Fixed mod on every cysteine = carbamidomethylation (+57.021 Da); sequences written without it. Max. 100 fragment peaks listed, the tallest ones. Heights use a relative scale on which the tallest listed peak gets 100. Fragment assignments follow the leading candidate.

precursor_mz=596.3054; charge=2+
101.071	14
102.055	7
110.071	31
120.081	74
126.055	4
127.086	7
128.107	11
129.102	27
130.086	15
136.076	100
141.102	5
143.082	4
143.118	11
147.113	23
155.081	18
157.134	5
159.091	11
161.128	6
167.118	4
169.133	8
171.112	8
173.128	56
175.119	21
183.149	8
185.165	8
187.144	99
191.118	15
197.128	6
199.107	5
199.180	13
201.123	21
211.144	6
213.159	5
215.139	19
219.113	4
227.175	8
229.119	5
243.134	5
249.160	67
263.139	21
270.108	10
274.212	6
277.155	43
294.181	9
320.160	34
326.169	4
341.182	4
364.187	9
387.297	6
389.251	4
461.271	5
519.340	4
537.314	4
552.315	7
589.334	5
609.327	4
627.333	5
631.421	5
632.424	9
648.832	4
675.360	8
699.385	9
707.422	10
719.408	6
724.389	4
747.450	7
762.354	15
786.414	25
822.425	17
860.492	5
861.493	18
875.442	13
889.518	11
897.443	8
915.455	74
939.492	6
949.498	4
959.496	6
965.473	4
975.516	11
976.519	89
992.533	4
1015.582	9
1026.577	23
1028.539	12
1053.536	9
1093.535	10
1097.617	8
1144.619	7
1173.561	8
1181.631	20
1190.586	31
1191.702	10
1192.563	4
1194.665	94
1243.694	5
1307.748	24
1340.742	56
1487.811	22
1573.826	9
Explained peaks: 175.119 = y1 | 389.251 = y3 | 552.315 = y4 | 699.385 = y5 | 786.414 = y6 | 915.455 = y7 | 1028.539 = y8 | 277.155 = b2 | 897.443 = y7-H2O | 249.160 = a2 | 102.055 = E immonium | 120.081 = F immonium | 136.076 = Y immonium
Proposed peptide: YLESFYTLR (confidence 0.99)
Modifications: none | Elemental formula: C57H82N12O16 | Calculated mass: 1190.5972 Da | Intensity explained: 27% | Backbone bonds with an ion: 7 of 8 | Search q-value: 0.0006 | Neutral mass: 1190.596 Da | Residues the ladder does not order: T7-L8

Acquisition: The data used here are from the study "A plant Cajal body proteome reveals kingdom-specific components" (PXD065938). Sampled organism(s): Nicotiana benthamiana. Conditions of this sample: material: leaf nuclear fractions and isolated Cajal bodies; extract: fluorescence-activated sorted nuclei and particles, crosslink reversed; method: label-free, Orbitrap Exploris 480, top20 HCD; pooled peak list. Proteolysis was carried out with trypsin. Multiply charged fragments may be listed at their singly charged m/z, since the data were charge-deconvoluted.